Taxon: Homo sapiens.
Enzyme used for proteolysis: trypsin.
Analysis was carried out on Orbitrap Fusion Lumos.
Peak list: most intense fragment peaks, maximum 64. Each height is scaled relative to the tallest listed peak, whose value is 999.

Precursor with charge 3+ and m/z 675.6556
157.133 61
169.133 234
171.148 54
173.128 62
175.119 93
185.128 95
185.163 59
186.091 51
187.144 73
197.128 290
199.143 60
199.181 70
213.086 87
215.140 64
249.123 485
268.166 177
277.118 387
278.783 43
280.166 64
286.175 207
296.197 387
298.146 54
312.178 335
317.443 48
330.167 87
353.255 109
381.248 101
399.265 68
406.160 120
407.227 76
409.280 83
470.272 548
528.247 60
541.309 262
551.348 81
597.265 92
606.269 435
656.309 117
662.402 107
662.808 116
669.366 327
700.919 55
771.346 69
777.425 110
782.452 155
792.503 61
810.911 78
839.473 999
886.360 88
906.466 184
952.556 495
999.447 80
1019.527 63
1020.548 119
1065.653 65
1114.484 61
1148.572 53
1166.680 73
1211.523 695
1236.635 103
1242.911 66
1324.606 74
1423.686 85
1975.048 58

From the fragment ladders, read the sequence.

Precursor record: m/z 675.6556 | charge 3+ | neutral mass 2023.945 Da.

y series, reading in from the C-terminus, initial value water plus a proton (19.018):
y1 175.119: +156.101 = R
y2 312.178: +137.059 = H
y4 528.247: +216.069 = a gap (could be D + T, or E + S, in either order)
y5 656.309: +128.062 = Q
y6 771.346: +115.037 = D
y7 886.360: +115.014 = D
y8 999.447: +113.087 = L/I
y9 1114.484: +115.037 = D
y10 1211.523: +97.039 = P
y11 1324.606: +113.083 = L/I
y12 1423.686: +99.080 = V
Spacing between the final y ion and MH+: 601.27 = unidentified residues

From a start of one proton (1.007), the b ions read from the N-terminal end:
b2 277.118: +276.111 = a gap (could be E + F, in either order)
b3 406.160: +129.042 = E

Between the cleavages of b 406.160 and y 1423.686, by the precursor mass: 196.11 = a gap (could be P + V, in either order)

Putting the steps together: (276.111 Da)E(196.11 Da)VLPDLDDQ(216.069 Da)HR. This is not a full sequence. Leu and Ile weigh the same, so both are written L.

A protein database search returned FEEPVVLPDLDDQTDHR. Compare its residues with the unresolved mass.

FE accounts for the 276.111 gap (calc. 276.111).
PV accounts for the 196.11 gap (calc. 196.121).
TD accounts for the 216.069 gap (calc. 216.075).
Peptide mass: 2023.949 Da (calculated).

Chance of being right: 99%
Fragment annotation: 175.12 = y1; 312.18 = y2; 528.25 = y4; 656.31 = y5; 771.35 = y6; 886.36 = y7; 999.45 = y8; 1114.48 = y9; 1211.52 = y10; 606.27 = y10 2+; 1324.61 = y11; 662.81 = y11 2+; 1423.69 = y12; 277.12 = b2; 406.16 = b3; 597.27 = y10-H2O 2+; 1236.64 = b11-H2O; 249.12 = a2; 296.20 = internal PVV; 409.28 = internal PVVL
Another precursor seems to contribute: LATLLGLQAPPTR, 2+, precursor 675.91. Ions: 185.13 = b2; 286.18 = b3; 470.27 = y4; 541.31 = y5; 669.37 = y6; 782.45 = y7; 839.47 = y8; 952.56 = y9; 1166.68 = y11